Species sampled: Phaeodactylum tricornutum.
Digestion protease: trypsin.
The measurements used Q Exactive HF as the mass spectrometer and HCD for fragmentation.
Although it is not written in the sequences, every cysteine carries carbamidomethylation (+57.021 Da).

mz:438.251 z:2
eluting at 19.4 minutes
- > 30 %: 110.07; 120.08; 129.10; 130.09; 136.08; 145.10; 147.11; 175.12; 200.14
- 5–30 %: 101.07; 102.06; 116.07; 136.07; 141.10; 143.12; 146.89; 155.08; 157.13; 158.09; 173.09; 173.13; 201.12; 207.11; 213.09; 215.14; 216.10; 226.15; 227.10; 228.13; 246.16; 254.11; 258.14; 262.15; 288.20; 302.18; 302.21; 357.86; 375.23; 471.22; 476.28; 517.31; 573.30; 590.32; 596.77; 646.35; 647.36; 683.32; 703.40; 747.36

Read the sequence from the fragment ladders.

The precursor's neutral mass is 874.487 Da, given m/z 438.251 and charge 2+.

y ions, from the C-terminus, starting at water plus a proton (19.018):
y1 175.12: +156.10 = R
y2 262.15: +87.03 = S
y3 375.23: +113.08 = L/I
y4 476.28: +101.05 = T
y5 590.32: +114.04 = N
y6 703.40: +113.08 = L/I
Taking the last y ion from MH+ leaves 172.09 = possibly A + T (order not shown)

From these steps alone: (172.09 Da)LNTLSR. Leu and Ile weigh the same, so both are written L.

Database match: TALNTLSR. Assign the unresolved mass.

172.09 Da is TA, whose residues add up to 172.085.
Whole peptide: calculated 874.487 Da, measured 874.487.

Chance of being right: 99%
Explained peaks:
175.12  y1
262.15  y2
375.23  y3
476.28  y4
590.32  y5
703.40  y6
173.09  b2
158.09  y1-NH3
573.30  y5-NH3
155.08  b2-H2O
145.10  a2